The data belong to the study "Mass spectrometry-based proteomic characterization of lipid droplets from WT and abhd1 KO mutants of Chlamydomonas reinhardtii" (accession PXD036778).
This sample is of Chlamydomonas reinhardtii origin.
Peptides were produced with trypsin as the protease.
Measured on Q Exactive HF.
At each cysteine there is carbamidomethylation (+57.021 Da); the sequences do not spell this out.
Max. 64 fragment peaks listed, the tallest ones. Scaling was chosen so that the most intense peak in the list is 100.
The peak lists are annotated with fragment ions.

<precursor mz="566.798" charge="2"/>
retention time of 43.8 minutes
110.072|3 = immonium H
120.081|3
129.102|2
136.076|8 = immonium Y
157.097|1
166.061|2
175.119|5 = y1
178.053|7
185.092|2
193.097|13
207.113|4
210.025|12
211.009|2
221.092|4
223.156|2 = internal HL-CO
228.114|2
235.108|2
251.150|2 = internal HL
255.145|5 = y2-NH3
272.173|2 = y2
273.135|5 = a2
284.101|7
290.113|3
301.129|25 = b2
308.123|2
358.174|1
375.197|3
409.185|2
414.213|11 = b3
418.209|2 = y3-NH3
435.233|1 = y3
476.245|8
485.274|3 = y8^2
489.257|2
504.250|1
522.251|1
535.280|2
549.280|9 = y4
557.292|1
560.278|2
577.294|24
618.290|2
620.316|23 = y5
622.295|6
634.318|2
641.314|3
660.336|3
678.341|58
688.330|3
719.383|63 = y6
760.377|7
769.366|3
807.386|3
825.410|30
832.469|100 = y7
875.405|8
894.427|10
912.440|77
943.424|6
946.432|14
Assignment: YHLVANYPR (0.99)
Modified residues: none
Elemental formula: C53H77N15O13
Theoretical neutral mass: 1131.5825 Da
Share of listed intensity explained: 43%
Bond coverage: 8 of 8
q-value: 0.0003
Protein's organism: Chlamydomonas reinhardtii
Measured neutral mass: 1131.581 Da
Probable co-eluting peptide: GYSFTTTAER (2+, m/z 566.77): b2 221.092, b3 308.123, y3 375.197, y4 476.245, y5 577.294, y6 678.341, y7 825.410, y8 912.440